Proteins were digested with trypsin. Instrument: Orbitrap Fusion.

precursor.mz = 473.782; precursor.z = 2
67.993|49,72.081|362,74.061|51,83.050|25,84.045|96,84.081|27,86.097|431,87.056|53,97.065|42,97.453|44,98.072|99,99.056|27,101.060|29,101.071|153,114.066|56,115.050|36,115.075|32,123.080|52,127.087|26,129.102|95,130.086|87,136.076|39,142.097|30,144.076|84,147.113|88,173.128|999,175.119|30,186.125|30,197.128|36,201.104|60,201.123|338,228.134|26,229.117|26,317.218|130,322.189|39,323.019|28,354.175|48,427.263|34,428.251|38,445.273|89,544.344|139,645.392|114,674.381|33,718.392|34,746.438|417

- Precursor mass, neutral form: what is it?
  Using (m/z − 1.00728) × 2, the mass is 945.549 Da.

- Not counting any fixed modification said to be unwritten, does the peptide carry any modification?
  No, none.

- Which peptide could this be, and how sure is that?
  SLTTVQGLK
Estimated confidence: 99%

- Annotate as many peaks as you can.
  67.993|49 unassigned,72.081|362 imm V,74.061|51 imm T,83.050|25 unassigned,84.045|96 imm Q-NH3,84.081|27 imm K-NH3,86.097|431 imm L/I,87.056|53 unassigned,97.065|42 unassigned,97.453|44 unassigned,98.072|99 unassigned,99.056|27 unassigned,101.060|29 unassigned,101.071|153 imm Q,114.066|56 unassigned,115.050|36 unassigned,115.075|32 unassigned,123.080|52 unassigned,127.087|26 unassigned,129.102|95 y1-H2O,130.086|87 y1-NH3,136.076|39 unassigned,142.097|30 unassigned,144.076|84 unassigned,147.113|88 y1,173.128|999 a2,175.119|30 unassigned,186.125|30 unassigned,197.128|36 unassigned,201.104|60 unassigned,201.123|338 b2,228.134|26 internal-VQ,229.117|26 unassigned,317.218|130 y3,322.189|39 unassigned,323.019|28 unassigned,354.175|48 unassigned,427.263|34 y4-H2O,428.251|38 y4-NH3,445.273|89 y4,544.344|139 y5,645.392|114 y6,674.381|33 unassigned,718.392|34 unassigned,746.438|417 y7

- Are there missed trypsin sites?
  Zero missed sites.

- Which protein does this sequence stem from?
  Uncharacterized protein (CHLRE_06g298100v5, A8IP53), residues 49 to 57.

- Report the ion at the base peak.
  Ion a2 is the peak at m/z 173.128: the first 2 residues (SL), charge 1+, minus CO.

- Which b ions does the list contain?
  b2.